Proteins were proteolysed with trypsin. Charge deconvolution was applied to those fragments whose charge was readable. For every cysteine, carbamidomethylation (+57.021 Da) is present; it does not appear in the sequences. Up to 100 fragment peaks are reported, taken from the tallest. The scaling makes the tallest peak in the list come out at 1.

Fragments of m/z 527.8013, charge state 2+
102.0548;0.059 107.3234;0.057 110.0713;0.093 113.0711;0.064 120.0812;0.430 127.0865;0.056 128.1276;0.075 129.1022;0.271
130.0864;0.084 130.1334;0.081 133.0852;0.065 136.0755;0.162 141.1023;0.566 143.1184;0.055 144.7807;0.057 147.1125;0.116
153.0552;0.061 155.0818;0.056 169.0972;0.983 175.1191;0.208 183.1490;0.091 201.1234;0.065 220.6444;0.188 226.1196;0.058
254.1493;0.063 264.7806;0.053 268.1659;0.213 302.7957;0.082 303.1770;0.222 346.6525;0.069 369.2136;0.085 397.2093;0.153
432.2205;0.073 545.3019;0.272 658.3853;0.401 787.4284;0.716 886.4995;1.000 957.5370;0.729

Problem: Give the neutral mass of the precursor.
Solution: The neutral mass is 1053.588 Da, from (m/z − 1.00728) × 2.

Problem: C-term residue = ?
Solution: The residue is arginine (R).

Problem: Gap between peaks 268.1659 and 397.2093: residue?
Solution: Gap 129.0434: glutamate (E), residue mass 129.0426.

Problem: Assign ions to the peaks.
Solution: y1 175.12 | y2 303.18 | y3 432.22 | y4 545.30 | y5 658.39 | y6 787.43 | y7 886.50 | y8 957.54 | b2 169.10 | b3 268.17 | b4 397.21 | a2 141.10 | a4 369.21 | imm E 102.05

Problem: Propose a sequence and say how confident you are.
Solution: PAVEILEQR (confidence 99%)

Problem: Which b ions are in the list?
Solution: b2, b3 and b4.

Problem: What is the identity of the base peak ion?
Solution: The identity of the m/z 886.4995 peak is y7: the last 7 residues (VEILEQR), charge 1+.

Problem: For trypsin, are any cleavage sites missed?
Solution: Missed sites: 0.